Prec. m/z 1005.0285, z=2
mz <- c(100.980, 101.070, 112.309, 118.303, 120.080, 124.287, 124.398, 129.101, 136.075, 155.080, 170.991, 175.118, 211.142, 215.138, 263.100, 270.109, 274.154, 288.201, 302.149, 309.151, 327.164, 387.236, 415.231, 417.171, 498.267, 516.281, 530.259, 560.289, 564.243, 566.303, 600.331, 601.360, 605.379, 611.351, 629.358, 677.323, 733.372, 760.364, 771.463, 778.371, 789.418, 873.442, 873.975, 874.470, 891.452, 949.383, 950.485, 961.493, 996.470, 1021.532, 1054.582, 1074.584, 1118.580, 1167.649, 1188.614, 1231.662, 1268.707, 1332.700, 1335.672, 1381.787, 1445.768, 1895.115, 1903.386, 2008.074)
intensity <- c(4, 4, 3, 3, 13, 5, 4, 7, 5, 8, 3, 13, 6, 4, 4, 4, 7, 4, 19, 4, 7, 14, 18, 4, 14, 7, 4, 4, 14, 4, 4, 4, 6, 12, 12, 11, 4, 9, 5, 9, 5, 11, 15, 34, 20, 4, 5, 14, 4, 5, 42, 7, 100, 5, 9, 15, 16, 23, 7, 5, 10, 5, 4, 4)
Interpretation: FDPGFLTLPADVLTTVM[+15.9949]R - 99%
Mods: oxidation on M17
Matched intensity: 64%
Protein: glycine--tRNA ligase (MARPO_0186s0003, A0A2R6W1I8)
Residues: 689-706
Neutral mass: 2008.042 Da
Annotation: F immonium 120.080, internal PG 155.080, y1 175.118, internal LP 211.142, internal LT 215.138, b2 263.100, internal PGF 302.149, internal PGFL 415.231, b4 417.171, internal PGFLT 516.281, b5 564.243, internal PGFLTL 629.358, b6 677.323, b7-H2O 760.364, y7-CH4SO 771.463, b7 778.371, b8-H2O 873.442, y16++ 873.975, b8 891.452, y8 950.485, y9 1021.532, y10-CH4SO 1054.582, y10 1118.580, y11 1231.662, y12-CH4SO 1268.707, y12 1332.700, y13-CH4SO 1381.787, y13 1445.768

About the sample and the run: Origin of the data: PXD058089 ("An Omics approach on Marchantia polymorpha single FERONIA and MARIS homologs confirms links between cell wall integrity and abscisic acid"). Organism of origin: Marchantia polymorpha. Recorded for this sample: run type: fraction series; material: thallus with rhizoids; pooled conditions: Tak-1, Tak-2, Mpfer-1, Mpmri-1; extract: strong cation exchange fractionation; fraction: SCX fraction 7. The proteins had been digested by trypsin. The instrument in this experiment was Q Exactive Plus; ions were fragmented by HCD.